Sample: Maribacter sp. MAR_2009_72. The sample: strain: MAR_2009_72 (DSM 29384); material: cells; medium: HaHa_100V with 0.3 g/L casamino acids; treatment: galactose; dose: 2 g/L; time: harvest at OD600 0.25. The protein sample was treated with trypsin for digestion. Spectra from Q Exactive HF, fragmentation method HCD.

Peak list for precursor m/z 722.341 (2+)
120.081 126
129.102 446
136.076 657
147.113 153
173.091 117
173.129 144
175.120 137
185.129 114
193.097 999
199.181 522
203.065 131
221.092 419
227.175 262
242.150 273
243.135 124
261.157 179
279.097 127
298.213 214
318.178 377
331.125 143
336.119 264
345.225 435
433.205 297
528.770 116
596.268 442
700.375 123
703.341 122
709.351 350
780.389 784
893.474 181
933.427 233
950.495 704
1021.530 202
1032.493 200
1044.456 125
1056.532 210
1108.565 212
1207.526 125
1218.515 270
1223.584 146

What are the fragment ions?
147.11 = y1 +K, 261.16 = y2 +N, 318.18 = y3 +G, 433.21 = y4 +D, 596.27 = y5 +Y, 709.35 = y6 +L, 780.39 = y7 +A, 893.47 = y8 +I, 950.50 = y9 +G, 1021.53 = y10 +A, 1108.57 = y11 +S, 1223.58 = y12 +D, 221.09 = b2 +GY, 336.12 = b3 +D, 129.10 = y1-H2O, 193.10 = a2, 185.13 = internal IA, 203.07 = internal DS, 242.15 = internal AGI, 279.10 = internal YD, 298.21 = internal IAL, 331.13 = internal DSAG, 136.08 = imm(Y)

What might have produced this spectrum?
GYDSAGIALYDGNK [confident, 99%]

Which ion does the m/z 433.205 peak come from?
The peak at m/z 433.205 is y4: the last 4 residues (DGNK), charge 1+.